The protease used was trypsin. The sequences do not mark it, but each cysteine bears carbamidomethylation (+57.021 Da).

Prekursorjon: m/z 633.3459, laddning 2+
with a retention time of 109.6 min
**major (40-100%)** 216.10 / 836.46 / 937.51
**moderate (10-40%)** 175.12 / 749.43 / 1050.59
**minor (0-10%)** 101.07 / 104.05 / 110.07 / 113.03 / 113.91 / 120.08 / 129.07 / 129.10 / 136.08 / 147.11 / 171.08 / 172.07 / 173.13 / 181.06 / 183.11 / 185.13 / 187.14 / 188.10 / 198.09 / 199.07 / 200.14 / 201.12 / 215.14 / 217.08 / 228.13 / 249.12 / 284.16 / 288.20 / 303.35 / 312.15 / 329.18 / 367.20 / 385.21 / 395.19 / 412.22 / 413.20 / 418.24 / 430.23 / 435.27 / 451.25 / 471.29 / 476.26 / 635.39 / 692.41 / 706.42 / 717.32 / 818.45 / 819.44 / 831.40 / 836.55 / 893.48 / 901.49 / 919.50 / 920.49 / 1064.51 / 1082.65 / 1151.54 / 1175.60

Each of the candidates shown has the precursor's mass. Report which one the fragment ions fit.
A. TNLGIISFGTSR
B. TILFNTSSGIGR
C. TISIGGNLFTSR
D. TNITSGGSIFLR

Option D: TNITSGGSIFLR.

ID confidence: high, 99%
Labelled peaks: 120.08 (F immonium); 173.13 (internal SI-CO); 175.12 (y1); 183.11 (internal SI-H2O); 187.14 (internal IT-CO); 188.10 (a2); 198.09 (b2-H2O); 199.07 (b2-NH3); 200.14 (internal NI-CO); 201.12 (internal SI); 215.14 (internal IT); 216.10 (b2); 228.13 (internal NI); 288.20 (y2); 312.15 (b3-NH3); 329.18 (b3); 412.22 (b4-H2O); 413.20 (b4-NH3); 418.24 (y3-NH3); 430.23 (b4); 435.27 (y3); 635.39 (y5); 692.41 (y6); 749.43 (y7); 818.45 (y8-H2O); 819.44 (y8-NH3); 836.46 (y8); 919.50 (y9-H2O); 920.49 (y9-NH3); 937.51 (y9); 1050.59 (y10)